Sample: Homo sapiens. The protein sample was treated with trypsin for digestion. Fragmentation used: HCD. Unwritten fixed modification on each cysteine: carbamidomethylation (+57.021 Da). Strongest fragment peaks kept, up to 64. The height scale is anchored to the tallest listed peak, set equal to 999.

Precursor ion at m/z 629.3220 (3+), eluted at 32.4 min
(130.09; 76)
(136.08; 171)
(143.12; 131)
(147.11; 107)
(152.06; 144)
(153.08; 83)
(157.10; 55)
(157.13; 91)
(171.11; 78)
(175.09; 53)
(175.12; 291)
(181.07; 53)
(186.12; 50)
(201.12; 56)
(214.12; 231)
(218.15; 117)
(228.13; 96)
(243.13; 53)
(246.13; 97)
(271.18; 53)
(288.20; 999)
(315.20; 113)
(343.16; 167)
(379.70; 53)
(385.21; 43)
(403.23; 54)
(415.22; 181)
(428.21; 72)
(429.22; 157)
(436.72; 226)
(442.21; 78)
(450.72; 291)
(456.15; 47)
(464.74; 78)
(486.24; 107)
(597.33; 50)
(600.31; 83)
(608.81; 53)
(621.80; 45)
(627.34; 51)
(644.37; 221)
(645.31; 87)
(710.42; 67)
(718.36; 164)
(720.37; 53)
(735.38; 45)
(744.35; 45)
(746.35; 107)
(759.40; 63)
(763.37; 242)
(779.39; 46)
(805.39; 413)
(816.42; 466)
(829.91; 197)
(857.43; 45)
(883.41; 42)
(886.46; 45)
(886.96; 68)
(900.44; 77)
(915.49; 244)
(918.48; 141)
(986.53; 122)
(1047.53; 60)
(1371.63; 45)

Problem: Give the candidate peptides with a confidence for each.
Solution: [Carbamyl]-ALTDRYHAVGDQLDLR, 99%

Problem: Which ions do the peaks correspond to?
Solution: 288.20 y2, 816.42 y7, 450.72 b7^2, 175.12 y1, 915.49 y8, 763.37 b6, 644.37 y5, 829.91 y14^2, 136.08 imm(Y), 343.16 int AVGD, 143.12 int AV-CO, 986.53 y9, 486.24 b8^2, 746.35 b6-NH3, 228.13 b2, 600.31 b5, 442.21 b7-NH3^2, 171.11 int AV, 900.44 b7, 886.96 y15^2 isotope, 759.40 y6, 157.10 int VG, 403.23 y3, 271.18 y2-NH3, 627.34 y5-NH3, 779.39 y13^2, 621.80 b11^2, 886.46 y15^2, 883.41 b7-NH3

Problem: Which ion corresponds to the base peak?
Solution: Ion y2 is the peak at m/z 288.20: the last 2 residues (LR), charge 1+.

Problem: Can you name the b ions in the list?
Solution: b2, b5, b6, b7, b8 and b11.